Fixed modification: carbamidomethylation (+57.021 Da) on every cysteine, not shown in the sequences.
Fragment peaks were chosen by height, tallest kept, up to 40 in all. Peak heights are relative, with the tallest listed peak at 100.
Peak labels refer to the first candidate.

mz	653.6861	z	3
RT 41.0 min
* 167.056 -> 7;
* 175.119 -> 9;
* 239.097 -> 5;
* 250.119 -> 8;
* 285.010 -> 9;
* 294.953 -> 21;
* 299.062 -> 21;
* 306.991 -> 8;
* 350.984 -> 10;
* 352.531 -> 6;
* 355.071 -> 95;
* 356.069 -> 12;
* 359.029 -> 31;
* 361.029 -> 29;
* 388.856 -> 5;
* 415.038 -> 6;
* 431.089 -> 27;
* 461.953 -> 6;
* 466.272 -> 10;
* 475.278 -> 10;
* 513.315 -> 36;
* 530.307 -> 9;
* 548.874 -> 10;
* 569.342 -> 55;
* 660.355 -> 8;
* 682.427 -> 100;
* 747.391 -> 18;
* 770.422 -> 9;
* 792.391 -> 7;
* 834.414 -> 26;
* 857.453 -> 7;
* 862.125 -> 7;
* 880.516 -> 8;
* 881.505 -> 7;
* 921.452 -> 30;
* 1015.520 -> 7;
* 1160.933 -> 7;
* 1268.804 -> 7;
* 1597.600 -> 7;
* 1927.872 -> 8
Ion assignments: 175.119: y1 +R, 513.315: y4 +PLQ, 660.355: y5 +M(ox), 747.391: y6 +S, 834.414: y7 +S, 921.452: y8 +S, 569.342: b5, 682.427: b6 +L, 880.516: b8 +PT, 770.422: y7-CH4SO, 857.453: y8-CH4SO, 1015.520: y10-CH4SO, 475.278: b9-H2O++
Top candidate: RVVVDLPTSASSSM(ox)PLQR - very high, 99%
PTMs: oxidation on M14 | Elemental formula: C82H143N25O28S | Share of listed intensity explained: 46% | Cleavages seen: 9 of 17 | Taxon: Homo sapiens | Precursor neutral mass: 1958.036 Da | Stretches of unproven order: R1-D5, P7-T8, S9-A10, P15-Q17

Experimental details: Taxon: Homo sapiens. Cleaved with trypsin. Acquired with HCD fragmentation.